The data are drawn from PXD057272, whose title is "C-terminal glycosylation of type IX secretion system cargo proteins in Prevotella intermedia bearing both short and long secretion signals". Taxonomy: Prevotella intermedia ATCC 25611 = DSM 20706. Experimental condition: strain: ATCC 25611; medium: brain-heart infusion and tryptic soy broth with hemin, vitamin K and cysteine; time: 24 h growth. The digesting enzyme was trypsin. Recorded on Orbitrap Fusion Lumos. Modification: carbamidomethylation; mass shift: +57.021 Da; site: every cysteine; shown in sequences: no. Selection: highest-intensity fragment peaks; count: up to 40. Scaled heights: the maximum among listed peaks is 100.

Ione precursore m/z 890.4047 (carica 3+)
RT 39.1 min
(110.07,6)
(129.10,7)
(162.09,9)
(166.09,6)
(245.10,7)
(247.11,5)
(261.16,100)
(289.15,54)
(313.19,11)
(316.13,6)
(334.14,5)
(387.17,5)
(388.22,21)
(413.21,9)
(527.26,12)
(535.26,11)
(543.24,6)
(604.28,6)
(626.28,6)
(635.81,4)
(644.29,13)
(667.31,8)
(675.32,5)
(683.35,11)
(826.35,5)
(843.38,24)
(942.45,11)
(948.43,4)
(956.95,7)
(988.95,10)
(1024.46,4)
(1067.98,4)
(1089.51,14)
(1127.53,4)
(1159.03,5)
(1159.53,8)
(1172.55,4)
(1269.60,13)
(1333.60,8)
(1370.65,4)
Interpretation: (ac)-YVVMSAPSKDDTPM(ox)FVCGVNHEK, very weak
Neutral mass: 2668.192 Da
Peak annotations:
110.07: Imm-H
129.10: y1-H2O
313.19: internal PSK
387.17: internal MSAP
413.21: y3
527.26: y4
535.26: b4
543.24: internal PSKDD
604.28: b5-H2O
644.29: internal PSKDDT
667.31: y11²⁺
675.32: b6-H2O
683.35: y6
826.35: y7-NH3
843.38: y7
942.45: y8
956.95: y17-CH4SO²⁺
988.95: y17²⁺
1024.46: y18²⁺
1067.98: y19²⁺
1089.51: y9
1172.55: y10-CH4SO
1269.60: y11-CH4SO
1333.60: y11
1370.65: y12-CH4SO